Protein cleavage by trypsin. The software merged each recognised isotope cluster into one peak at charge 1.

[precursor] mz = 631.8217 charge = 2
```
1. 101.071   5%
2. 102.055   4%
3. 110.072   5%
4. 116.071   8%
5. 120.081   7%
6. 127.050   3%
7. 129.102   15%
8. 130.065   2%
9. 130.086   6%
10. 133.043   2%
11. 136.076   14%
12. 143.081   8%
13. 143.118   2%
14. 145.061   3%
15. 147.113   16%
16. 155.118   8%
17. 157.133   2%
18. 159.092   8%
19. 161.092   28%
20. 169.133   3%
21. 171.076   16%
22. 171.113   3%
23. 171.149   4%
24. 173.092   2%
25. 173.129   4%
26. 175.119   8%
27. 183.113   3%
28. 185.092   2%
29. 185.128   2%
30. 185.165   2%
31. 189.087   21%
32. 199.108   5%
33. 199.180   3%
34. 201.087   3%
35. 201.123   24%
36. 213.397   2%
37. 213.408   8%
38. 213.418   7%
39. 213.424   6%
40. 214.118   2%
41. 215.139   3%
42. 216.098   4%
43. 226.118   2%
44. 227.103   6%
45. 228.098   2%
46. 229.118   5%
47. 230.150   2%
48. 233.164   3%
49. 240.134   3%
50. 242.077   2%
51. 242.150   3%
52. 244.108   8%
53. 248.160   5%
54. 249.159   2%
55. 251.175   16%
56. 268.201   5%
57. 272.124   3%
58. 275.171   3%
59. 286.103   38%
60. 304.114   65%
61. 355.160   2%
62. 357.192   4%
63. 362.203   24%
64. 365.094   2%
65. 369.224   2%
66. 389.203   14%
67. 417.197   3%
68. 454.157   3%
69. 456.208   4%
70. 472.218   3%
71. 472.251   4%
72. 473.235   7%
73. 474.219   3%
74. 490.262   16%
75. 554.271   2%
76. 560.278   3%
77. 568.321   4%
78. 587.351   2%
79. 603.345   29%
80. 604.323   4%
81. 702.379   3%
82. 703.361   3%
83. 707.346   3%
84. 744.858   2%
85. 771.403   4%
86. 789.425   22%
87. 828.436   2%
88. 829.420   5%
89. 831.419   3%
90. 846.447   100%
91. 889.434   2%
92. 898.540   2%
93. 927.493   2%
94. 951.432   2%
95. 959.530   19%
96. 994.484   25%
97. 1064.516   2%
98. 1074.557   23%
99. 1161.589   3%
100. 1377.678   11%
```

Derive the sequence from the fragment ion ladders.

The precursor at m/z 631.8217, charge 2+, has a neutral mass of 1261.629 Da.

In the y series, reading runs from the C-terminus and begins at water plus a proton (19.018):
y1 147.113: +128.095 = K
y2 275.171: +128.058 = Q
y3 362.203: +87.032 = S
y4 490.262: +128.059 = Q
y5 603.345: +113.083 = L/I
y6 789.425: +186.080 = W
y7 846.447: +57.022 = G
y8 959.530: +113.083 = L/I
y9 1074.557: +115.027 = D
y10 1161.589: +87.032 = S
Subtract the last y ion from the whole peptide (MH+): 101.05 = T

The b ladder begins at 1.007 (a proton) and is read from the N-terminus:
b2 189.087: +188.080 = a gap, perhaps G + M, or S + T
b3 304.114: +115.027 = D
b4 417.197: +113.083 = L/I
b5 474.219: +57.022 = G

The peptide matched here is TSDIGWLQSQK; its mass is calculated as 1261.630 Da. The mass differences alone cannot distinguish L from I.

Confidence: 99%
Ions assigned: 101.071 [Imm-Q] | 129.102 [y1-H2O] | 130.086 [y1-NH3] | 143.118 [int IG-CO] | 147.113 [y1] | 159.092 [Imm-W] | 161.092 [a2] | 171.076 [b2-H2O] | 171.113 [int IG] | 189.087 [b2] | 201.123 [int DI-CO] | 216.098 [int QS] | 229.118 [int DI] | 242.150 [int LQ] | 244.108 [int GW] | 275.171 [y2] | 286.103 [b3-H2O] | 304.114 [b3] | 357.192 [int IGW] | 362.203 [y3] | 389.203 [a4] | 417.197 [b4] | 456.208 [b5-H2O] | 472.218 [int DIGW] | 472.251 [y4-H2O] | 473.235 [y4-NH3] | 474.219 [b5] | 490.262 [y4] | 603.345 [y5] | 789.425 [y6] | 828.436 [y7-H2O] | 829.420 [y7-NH3] | 846.447 [y7] | 959.530 [y8] | 1074.557 [y9] | 1161.589 [y10]